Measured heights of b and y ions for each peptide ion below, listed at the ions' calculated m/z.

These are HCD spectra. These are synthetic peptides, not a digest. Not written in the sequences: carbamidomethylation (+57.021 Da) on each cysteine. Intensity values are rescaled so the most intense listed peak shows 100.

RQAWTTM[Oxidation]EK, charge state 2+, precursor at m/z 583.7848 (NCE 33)
147.11  100 "y1"
276.16  53 "y2"
285.17  12 "b2"
356.20  23 "b3"
423.19  23 "y3"
524.24  22 "y4"
542.28  59 "b4"
643.33  67 "b5"
744.38  83 "b6"
891.41  40 "b7"
1020.46  31 "b8"

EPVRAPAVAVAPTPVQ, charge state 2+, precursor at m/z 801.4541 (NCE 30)
147.08  29 "y1"
246.14  5 "y2"
326.17  4 "b3"
343.20  100 "y3"
444.25  6 "y4"
446.26  7 "b9++"
495.79  6 "b10++"
531.31  5 "b11++"
541.30  45 "y5"
553.31  3 "b5"
612.34  25 "y6"
820.47  8 "b8"
891.50  10 "b9"
990.57  26 "b10"
1061.61  68 "b11"
1259.71  32 "b13"

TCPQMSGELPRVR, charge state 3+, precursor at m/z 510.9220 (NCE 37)
175.12  17 "y1"
262.09  15 "b2"
264.17  2 "y4++"
274.19  2 "y2"
320.72  7 "y5++"
413.75  3 "y7++"
457.26  13 "y8++"
522.78  28 "y9++"
527.34  8 "y4"
586.81  33 "y10++"
635.34  100 "y11++"
640.43  7 "y5"
715.36  2 "y12++"
826.49  4 "y7"
913.52  10 "y8"
1044.56  10 "y9"
1172.62  2 "y10"

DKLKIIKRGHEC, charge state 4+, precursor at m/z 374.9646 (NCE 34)
179.05  100 "y1"
244.13  32 "b2"
299.70  4 "b5++"
308.09  4 "y2"
357.21  37 "b3"
393.69  21 "y6++"
397.26  8 "b10+++"
418.58  3 "y10+++"
440.27  5 "b11+++"
445.15  3 "y3"
450.23  46 "y7++"
461.27  2 "y11+++"
485.31  7 "b4"
502.17  4 "y4"
506.77  29 "y8++"
570.82  14 "y9++"
595.38  2 "b10++"
598.39  2 "b5"
658.27  7 "y5"
786.37  19 "y6"
899.45  13 "y7"
1012.54  2 "y8"

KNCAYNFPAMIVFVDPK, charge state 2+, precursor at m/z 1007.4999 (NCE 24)
244.17  100 "y2"
359.19  10 "y3"
458.26  2 "y4"
474.21  3 "b4"
605.33  8 "y5"
637.28  7 "b5"
704.40  3 "y6"
705.34  2 "b12++"
751.32  2 "b6"
778.87  2 "b13++"
885.92  2 "b15++"
886.43  3 "y15++"
898.39  17 "b7"
943.45  9 "y16++"
1116.61  22 "y10"
1263.68  6 "y11"
1310.60  3 "b11"
1377.72  3 "y12"
1409.67  2 "b12"
1556.74  3 "b13"
1770.83  15 "b15"

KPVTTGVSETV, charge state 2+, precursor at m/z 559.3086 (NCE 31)
118.09  36 "y1"
219.13  98 "y2"
226.15  6 "b2"
325.22  20 "b3"
342.21  3 "b7++"
385.72  6 "b8++"
426.27  11 "b4"
450.25  10 "b9++"
500.77  15 "b10++"
527.32  17 "b5"
584.34  14 "b6"
683.41  72 "b7"
770.44  33 "b8"
899.48  100 "b9"
1000.53  40 "b10"

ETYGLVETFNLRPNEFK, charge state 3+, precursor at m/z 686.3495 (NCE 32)
147.11  27 "y1"
231.10  21 "b2"
294.18  42 "y2"
423.22  2 "y3"
451.18  3 "b4"
509.28  6 "y8++"
537.27  5 "y4"
564.27  2 "b5"
582.81  12 "y9++"
633.34  40 "y10++"
634.32  33 "y5"
697.86  77 "y11++"
747.39  100 "y12++"
790.42  14 "y6"
803.93  24 "y13++"
832.44  52 "y14++"
903.50  14 "y7"
913.98  16 "y15++"
964.50  3 "y16++"
1017.55  19 "y8"
1164.62  21 "y9"
1265.66  23 "y10"
1394.71  20 "y11"
1493.77  2 "y12"

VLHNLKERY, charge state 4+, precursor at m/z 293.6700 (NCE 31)
182.08  44 "y1"
298.16  6 "y4++"
320.51  27 "y7+++"
338.18  30 "y2"
354.71  5 "y5++"
358.20  8 "y8+++"
411.73  16 "y6++"
467.22  81 "y3"
480.26  100 "y7++"
595.32  54 "y4"
708.40  37 "y5"
822.45  59 "y6"

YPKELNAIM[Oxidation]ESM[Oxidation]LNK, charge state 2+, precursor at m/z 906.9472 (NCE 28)
147.11  18 "y1"
261.12  27 "b2"
261.16  36 "y2"
374.24  18 "y3"
389.22  27 "b3"
518.26  27 "b4"
521.28  9 "y4"
608.31  32 "y5"
631.34  32 "b5"
737.35  9 "y6"
745.39  45 "b6"
776.89  100 "y13++"
816.43  23 "b7"
825.42  77 "y14++"
833.89  18 "b14++"
884.39  27 "y7"
929.51  32 "b8"
997.47  14 "y8"
1068.51  23 "y9"
1076.54  9 "b9"
1182.55  27 "y10"
1205.59  14 "b10"
1295.63  23 "y11"
1424.68  32 "y12"
1439.65  9 "b12"
1552.77  18 "y13"